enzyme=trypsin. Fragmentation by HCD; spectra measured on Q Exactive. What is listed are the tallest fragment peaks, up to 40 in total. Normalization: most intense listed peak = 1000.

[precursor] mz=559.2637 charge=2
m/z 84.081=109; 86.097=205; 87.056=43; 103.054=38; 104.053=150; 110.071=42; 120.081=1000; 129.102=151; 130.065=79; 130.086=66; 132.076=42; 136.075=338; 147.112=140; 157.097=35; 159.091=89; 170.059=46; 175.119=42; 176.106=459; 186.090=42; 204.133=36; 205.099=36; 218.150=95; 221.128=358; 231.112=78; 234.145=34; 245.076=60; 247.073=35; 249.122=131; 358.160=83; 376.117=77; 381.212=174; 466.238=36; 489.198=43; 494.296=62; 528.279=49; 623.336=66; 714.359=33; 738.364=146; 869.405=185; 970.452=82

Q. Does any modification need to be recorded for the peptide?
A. The answer is no.

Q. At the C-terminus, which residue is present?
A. That is lysine (K).

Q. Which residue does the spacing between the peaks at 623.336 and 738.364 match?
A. The observed gap, 115.028, agrees with the residue mass of aspartate (D), 115.027.

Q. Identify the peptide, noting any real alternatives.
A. FTMDELYAK
How sure: 99%

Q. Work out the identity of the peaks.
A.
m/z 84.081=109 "Imm-K-NH3"; 86.097=205 "Imm-L/I"; 87.056=43 "?"; 103.054=38 "?"; 104.053=150 "Imm-M"; 110.071=42 "?"; 120.081=1000 "Imm-F"; 129.102=151 "y1-H2O"; 130.065=79 "?"; 130.086=66 "y1-NH3"; 132.076=42 "?"; 136.075=338 "Imm-Y"; 147.112=140 "y1"; 157.097=35 "?"; 159.091=89 "?"; 170.059=46 "?"; 175.119=42 "?"; 176.106=459 "?"; 186.090=42 "?"; 204.133=36 "?"; 205.099=36 "?"; 218.150=95 "y2"; 221.128=358 "a2"; 231.112=78 "b2-H2O"; 234.145=34 "?"; 245.076=60 "int(DE)"; 247.073=35 "int(MD)"; 249.122=131 "b2"; 358.160=83 "int(DEL)"; 376.117=77 "int(MDE)"; 381.212=174 "y3"; 466.238=36 "?"; 489.198=43 "int(MDEL)"; 494.296=62 "y4"; 528.279=49 "?"; 623.336=66 "y5"; 714.359=33 "?"; 738.364=146 "y6"; 869.405=185 "y7"; 970.452=82 "y8"

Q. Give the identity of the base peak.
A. The ion Imm-F accounts for m/z 120.081: the immonium ion of phenylalanine.

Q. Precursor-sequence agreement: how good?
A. Calculated m/z: 559.2654; error: -3.0 ppm.